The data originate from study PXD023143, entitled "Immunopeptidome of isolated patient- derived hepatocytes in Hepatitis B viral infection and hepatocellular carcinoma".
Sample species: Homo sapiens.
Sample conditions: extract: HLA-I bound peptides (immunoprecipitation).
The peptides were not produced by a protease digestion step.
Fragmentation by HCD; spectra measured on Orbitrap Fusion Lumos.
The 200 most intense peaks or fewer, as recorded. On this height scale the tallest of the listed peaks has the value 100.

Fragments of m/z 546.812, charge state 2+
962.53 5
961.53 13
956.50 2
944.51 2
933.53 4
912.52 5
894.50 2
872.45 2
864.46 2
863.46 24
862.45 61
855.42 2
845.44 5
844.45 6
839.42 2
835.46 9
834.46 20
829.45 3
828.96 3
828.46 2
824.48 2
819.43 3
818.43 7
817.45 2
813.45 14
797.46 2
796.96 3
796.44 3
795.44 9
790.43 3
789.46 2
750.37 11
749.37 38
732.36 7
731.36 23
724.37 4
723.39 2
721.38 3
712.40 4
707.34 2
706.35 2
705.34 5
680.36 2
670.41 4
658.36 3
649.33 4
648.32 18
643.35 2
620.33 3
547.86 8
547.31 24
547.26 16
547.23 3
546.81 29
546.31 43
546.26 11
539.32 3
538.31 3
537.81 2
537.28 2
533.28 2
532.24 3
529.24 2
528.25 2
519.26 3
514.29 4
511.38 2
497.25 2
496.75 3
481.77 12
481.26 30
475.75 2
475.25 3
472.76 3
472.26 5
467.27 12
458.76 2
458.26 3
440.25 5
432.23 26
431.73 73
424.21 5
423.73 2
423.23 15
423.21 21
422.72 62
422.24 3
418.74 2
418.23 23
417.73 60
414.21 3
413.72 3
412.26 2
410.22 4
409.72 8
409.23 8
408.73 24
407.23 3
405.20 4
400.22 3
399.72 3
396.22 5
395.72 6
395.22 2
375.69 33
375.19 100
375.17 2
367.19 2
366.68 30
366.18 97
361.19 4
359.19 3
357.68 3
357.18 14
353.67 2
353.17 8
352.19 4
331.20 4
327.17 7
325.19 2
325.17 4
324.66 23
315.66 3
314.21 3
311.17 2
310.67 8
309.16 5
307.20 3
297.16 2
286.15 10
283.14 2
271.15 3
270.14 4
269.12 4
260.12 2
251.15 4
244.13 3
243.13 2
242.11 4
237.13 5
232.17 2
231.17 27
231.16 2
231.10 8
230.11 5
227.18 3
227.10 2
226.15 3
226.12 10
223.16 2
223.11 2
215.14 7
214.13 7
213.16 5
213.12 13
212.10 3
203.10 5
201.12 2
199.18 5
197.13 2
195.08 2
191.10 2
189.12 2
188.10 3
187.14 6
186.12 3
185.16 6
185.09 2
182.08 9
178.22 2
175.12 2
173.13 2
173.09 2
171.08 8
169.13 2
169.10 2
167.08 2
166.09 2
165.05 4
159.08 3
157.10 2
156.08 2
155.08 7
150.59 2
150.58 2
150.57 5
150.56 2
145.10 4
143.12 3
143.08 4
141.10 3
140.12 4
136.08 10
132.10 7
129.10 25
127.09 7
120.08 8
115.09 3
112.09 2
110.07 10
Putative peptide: ERHPQTIVL, 99%
Mods: none | Chemical formula: C48H81N15O14 | Matched intensity: 59% | Bonds covered: 6 of 8 | Observed mass: 1091.609 Da | Stretches of unproven order: E1-R2, P4-Q5
Fragment annotation: 110.07 (imm. H), 112.09 (imm. R-NH3), 132.10 (y1), 187.14 (int TI-CO), 197.13 (int TI-H2O), 212.10 (int QT-H2O), 213.16 (y2-H2O), 215.14 (int TI), 226.12 (int PQ), 230.11 (int QT), 231.17 (y2), 232.17 (y2 M+1), 269.12 (b2-NH3), 286.15 (b2), 309.16 (int PQT-H2O), 314.21 (int TIV), 315.66 (b5-H2O 2+), 324.66 (b5 2+), 325.17 (b5 2+ M+1), 327.17 (int PQT), 366.18 (b6-H2O 2+), 366.68 (b6-H2O 2+ M+1), 367.19 (b6-H2O 2+ M+2), 375.19 (b6 2+), 375.69 (b6 2+ M+1), 395.22 (a3), 405.20 (b3-H2O), 422.72 (b7-H2O 2+), 423.21 (b3), 423.23 (b7-H2O 2+ M+1), 423.73 (b7-H2O 2+ M+2), 424.21 (b3 M+1), 431.73 (b7 2+), 432.23 (b7 2+ M+1), 440.25 (int PQTI), 472.26 (b8-H2O 2+), 472.76 (b8-H2O 2+ M+1), 481.26 (b8 2+), 481.77 (b8 2+ M+1), 537.81 (precursor-H2O 2+), 539.32 (int PQTIV), 546.81 (precursor 2+), 547.31 (precursor 2+ M+1), 620.33 (a5), 648.32 (b5), 649.33 (b5 M+1), 670.41 (y6), 721.38 (a6), 731.36 (b6-H2O), 732.36 (b6-H2O M+1), 749.37 (b6), 750.37 (b6 M+1), 789.46 (y7-H2O), 834.46 (a7), 835.46 (a7 M+1), 844.45 (b7-H2O), 862.45 (b7), 863.46 (b7 M+1), 864.46 (b7 M+2), 933.53 (a8), 961.53 (b8), 962.53 (b8 M+1)